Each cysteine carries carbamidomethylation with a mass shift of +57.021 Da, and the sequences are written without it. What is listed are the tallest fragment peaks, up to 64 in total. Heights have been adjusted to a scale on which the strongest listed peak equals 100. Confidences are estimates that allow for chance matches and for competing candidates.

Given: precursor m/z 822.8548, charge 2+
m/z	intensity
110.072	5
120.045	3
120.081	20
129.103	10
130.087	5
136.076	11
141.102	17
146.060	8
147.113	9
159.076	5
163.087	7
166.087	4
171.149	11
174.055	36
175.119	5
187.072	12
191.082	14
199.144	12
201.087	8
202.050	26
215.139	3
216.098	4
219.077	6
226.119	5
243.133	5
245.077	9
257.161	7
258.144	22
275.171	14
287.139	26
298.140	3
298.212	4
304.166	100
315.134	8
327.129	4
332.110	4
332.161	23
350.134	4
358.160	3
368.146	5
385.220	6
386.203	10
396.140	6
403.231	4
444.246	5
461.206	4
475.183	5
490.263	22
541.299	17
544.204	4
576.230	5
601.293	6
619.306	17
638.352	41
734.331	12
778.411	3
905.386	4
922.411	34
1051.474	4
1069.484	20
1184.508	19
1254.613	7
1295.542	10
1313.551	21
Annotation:
y1: 147.113
y2: 275.171
y3: 403.231
y4: 490.263
y5: 619.306
y6: 734.331
y8: 922.411
y9: 1069.484
y10: 1184.508
y11: 1313.551
b2: 332.161
b3: 461.206
b4: 576.230
y1-18: 129.103
y1-17: 130.087
y2-18: 257.161
y2-17: 258.144
y3-18: 385.220
y3-17: 386.203
y5-18: 601.293
y8-17: 905.386
y9-18: 1051.474
y11-18: 1295.542
a1: 191.082
a2: 304.166
int IE-28: 215.139
int SQ: 216.098
int IE: 243.133
int ED: 245.077
int SDE: 332.110
int IED: 358.160
F immonium: 120.081
Shortlist:
  W(diox)IEDFTSDESQQK, probability 0.90
Elemental formula: C70H101N17O29 | Theoretical neutral mass: 1643.6951 Da | Precursor error: -0.0 ppm | Share of listed intensity explained: 58% | Backbone bonds with an ion: 10 of 12 | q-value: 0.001 | Measured neutral mass: 1643.695 Da

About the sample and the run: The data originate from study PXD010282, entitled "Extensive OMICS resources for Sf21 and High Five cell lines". Species listed for the study: Spodoptera frugiperda and Trichoplusia ni. Protease: trypsin. These are deconvoluted peaks, so an ion of higher charge, the precursor included, can appear at its 1+ m/z.